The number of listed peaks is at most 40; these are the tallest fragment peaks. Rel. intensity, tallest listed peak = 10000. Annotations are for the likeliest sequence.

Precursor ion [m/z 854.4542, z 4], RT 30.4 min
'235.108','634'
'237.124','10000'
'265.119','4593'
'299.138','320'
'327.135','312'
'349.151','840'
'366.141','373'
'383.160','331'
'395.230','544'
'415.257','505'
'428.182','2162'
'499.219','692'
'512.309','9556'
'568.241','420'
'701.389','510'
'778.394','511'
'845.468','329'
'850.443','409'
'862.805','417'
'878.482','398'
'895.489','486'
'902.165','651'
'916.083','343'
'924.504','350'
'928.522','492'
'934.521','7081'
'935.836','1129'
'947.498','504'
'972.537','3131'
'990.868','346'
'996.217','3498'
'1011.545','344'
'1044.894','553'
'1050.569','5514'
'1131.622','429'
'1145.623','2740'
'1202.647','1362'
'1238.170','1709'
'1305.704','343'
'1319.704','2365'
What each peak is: 415.257 is y4, 512.309 is y5 +P, 850.443 is y8 +NSH, 947.498 is y9 +P, 845.468 is y22+++, 878.482 is y23+++ +V, 902.165 is y24+++ +A, 934.521 is y25+++ +P, 972.537 is y26+++ +N, 996.217 is y27+++ +A, 1050.569 is y28+++ +Y, 265.119 is b2 +TY, 428.182 is b3 +Y, 499.219 is b4 +A, 237.124 is a2, 235.108 is int YA, 299.138 is int PNS, 327.135 is int YY, 349.151 is int YAN, 395.230 is int PPTV
Candidates:
1) TYYANPAVVRPHAQIPQRQYLPNSHPPTVV via the M+1 peak, very likely
Modifications: none
Chemical formula: C156H237N45O42
Calculated monoisotopic mass: 3412.7793 Da
Matched intensity: 77%
Cleavages seen: 11 of 29
Protein match: Kappa-casein (CSN3, P07498)
Species: Homo sapiens
Neutral mass: 3413.788 Da (M+1 peak)
Residues the ladder does not order: T1-Y2, V9-L21, N23-H25, P27-V30

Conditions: The sample under study is from Homo sapiens. Recorded for this sample: material: breast milk. Fragmentation was done with HCD.